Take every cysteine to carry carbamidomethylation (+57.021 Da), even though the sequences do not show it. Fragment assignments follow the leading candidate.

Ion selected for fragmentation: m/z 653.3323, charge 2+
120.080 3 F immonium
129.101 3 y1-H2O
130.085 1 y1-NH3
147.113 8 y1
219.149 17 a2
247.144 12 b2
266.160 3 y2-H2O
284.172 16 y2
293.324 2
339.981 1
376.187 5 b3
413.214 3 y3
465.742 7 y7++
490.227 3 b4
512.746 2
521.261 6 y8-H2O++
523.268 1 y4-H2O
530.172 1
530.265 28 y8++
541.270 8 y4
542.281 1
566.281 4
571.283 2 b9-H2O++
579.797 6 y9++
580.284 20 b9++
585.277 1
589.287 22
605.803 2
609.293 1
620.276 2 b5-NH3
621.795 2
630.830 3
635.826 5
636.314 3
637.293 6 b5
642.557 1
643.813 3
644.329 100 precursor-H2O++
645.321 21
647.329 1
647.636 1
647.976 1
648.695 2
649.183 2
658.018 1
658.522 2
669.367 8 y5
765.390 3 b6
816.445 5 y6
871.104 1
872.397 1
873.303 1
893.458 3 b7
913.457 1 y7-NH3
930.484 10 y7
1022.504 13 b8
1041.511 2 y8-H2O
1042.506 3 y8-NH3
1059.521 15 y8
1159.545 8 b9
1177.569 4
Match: FVENFKQEHK (prob. 99%)
PTMs: none | Theoretical neutral mass: 1304.6513 Da | Precursor mass error: -1.0 ppm | Intensity explained: 78% | Backbone bonds with an ion: 9 of 9

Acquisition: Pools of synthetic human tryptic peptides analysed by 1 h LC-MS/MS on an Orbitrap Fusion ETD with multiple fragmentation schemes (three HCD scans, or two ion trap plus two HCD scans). The sample: run type: standard. Method used for fragmentation: HCD. Sample: chemically synthesised peptides.